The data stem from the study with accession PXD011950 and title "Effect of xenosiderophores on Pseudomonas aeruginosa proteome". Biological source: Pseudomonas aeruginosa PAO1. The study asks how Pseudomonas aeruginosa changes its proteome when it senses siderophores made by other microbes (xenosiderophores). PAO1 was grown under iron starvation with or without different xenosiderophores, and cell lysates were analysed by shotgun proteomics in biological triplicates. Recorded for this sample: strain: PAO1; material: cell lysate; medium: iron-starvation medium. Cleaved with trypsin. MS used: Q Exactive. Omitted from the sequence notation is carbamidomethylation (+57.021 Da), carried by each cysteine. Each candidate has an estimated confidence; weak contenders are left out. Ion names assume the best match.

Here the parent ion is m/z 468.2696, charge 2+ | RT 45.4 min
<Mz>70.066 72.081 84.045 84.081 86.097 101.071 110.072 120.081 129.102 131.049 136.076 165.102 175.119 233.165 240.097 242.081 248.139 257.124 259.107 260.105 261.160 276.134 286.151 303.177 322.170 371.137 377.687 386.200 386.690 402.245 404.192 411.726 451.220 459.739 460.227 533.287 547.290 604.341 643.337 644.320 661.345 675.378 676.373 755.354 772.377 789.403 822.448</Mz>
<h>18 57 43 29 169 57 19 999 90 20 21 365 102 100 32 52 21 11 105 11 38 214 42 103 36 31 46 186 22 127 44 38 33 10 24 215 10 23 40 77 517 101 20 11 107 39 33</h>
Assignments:
604.341: y5
675.378: y6 +A
822.448: y7 +F
411.726: y7^2+
261.160: b2 +IF
129.102: y1-18
233.165: a2
72.081: Imm-V
84.081: Imm-K-17
86.097: Imm-L/I
120.081: Imm-F
Peptide candidates:
- IFASDRVK (confidence 90%)
Modifications: none | Chemical formula: C42H70N12O12 | Calculated monoisotopic mass: 934.5236 Da | Error: +1.1 ppm | Matched intensity: 37% | Bonds covered: 3 of 7 | Protein match: Protein translocase subunit SecA (secA, Q9LCT3) | Protein positions: 597-604 | Observed mass: 934.525 Da | Stretches of unproven order: S4-K8
Likely co-fragmented peptide: FQQMVQR, charge 2, m/z 468.74; its peaks: y1 175.119, b2 276.134, y2 303.177, y3 402.245, b3 404.192, y4 533.287, y5 661.345, y6 789.403